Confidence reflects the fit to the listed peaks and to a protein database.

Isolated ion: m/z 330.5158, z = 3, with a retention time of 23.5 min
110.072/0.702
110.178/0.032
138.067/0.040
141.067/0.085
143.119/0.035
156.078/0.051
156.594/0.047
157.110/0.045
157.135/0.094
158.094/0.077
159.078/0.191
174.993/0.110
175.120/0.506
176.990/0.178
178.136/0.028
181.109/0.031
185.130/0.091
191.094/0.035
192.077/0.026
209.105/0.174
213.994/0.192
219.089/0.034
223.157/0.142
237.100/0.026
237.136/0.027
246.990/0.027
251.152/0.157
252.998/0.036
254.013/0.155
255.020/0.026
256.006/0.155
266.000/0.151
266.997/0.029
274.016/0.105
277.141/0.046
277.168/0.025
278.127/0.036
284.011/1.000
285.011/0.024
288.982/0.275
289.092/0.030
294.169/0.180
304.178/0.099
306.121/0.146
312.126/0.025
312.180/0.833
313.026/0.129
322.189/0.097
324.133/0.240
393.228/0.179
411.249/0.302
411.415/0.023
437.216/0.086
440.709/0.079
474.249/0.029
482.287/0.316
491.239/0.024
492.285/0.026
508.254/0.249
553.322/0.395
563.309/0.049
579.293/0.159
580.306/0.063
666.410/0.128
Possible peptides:
  N[+0.9840]AHLAAVHR | 0.99
Precursor error: +5.4 ppm
Protein match: Vimentin-type intermediate filament-associated coiled-coil protein (VMAC, Q2NL98)
Residues: 13-21
Observed mass: 988.526 Da
Fragment matches:
  312.180 y2+
  110.072 immonium H
  175.120 y1+
  553.322 y5+
  482.287 y4+
  411.249 y3+
  508.254 b5+
  324.133 b3+
  159.078 a2+
  294.169 y2-H2O+
  393.228 int. AHLA
  209.105 int. AH
  579.293 b6+
  251.152 int. HL
  306.121 b3-H2O+
  223.157 int. HL-CO
  666.410 y6+
  322.189 int. AHL
  157.135 int. LA-CO
  185.130 int. LA
  437.216 b4+
  158.094 y1-NH3+
  156.594 y2++
  157.110 y1-H2O+
  181.109 int. AH-CO
  237.136 int. VH
  277.168 y5++

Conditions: Taxonomy: Homo sapiens. Fragmentation used: HCD.